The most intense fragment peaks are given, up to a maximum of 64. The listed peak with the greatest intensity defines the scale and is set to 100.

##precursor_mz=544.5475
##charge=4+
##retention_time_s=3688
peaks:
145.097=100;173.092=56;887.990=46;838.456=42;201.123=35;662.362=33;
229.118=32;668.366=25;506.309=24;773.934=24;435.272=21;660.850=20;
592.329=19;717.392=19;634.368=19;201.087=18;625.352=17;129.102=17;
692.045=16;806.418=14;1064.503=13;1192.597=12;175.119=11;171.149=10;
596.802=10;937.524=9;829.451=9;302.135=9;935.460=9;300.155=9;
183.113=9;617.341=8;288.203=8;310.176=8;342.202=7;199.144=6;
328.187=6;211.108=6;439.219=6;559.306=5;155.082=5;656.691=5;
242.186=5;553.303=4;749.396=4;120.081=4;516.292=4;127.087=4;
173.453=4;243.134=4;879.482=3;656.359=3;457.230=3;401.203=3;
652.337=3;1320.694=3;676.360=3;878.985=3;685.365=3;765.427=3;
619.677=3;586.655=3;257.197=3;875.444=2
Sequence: TAEVVELLKKEEGDQAFLR
Confidence: 0.99
Modified residues: none; Elemental formula: C96H159N25O32; Monoisotopic mass: 2174.1583 Da; Explained intensity: 88%; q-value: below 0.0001; Order not fixed by the main ion series: none
Identified fragments:
mz,ion
120.081,imm F
145.097,a2
155.082,b2-H2O
171.149,internal VV-CO
173.092,b2
175.119,y1
199.144,internal VV
201.087,internal AE
201.123,internal EV-CO
211.108,internal EV-H2O
229.118,internal EV
242.186,internal LK
243.134,internal EL
257.197,internal KK
288.203,y2
300.155,internal AEV
302.135,b3
310.176,internal EVV-H2O
328.187,internal EVV
342.202,internal VEL
401.203,b4
435.272,y3
457.230,internal EVVE
506.309,y4
516.292,y13^3+
559.306,y14^3+
592.329,y15^3+
596.802,y10^2+
617.341,y5-NH3
625.352,y16^3+
634.368,y5
652.337,y11-NH3^2+
660.850,y11^2+
668.366,y17^3+
692.045,y18^3+
717.392,y12^2+
749.396,y6
765.427,y13-NH3^2+
773.934,y13^2+
806.418,y7
829.451,y14-H2O^2+
838.456,y14^2+
878.985,y15-H2O^2+
879.482,y15-NH3^2+
887.990,y15^2+
935.460,y8
937.524,y16^2+
1064.503,y9
1192.597,y10
1320.694,y11

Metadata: Species listed for the study: Sulfurospirillum multivorans and Sulfurospirillum cavolei NBRC 109482. Sample details: material: cells; extract: crude extract, short SDS gel cleanup. The digesting enzyme was trypsin. The peptide ions were fragmented by HCD; the mass spectrometer was Orbitrap Fusion.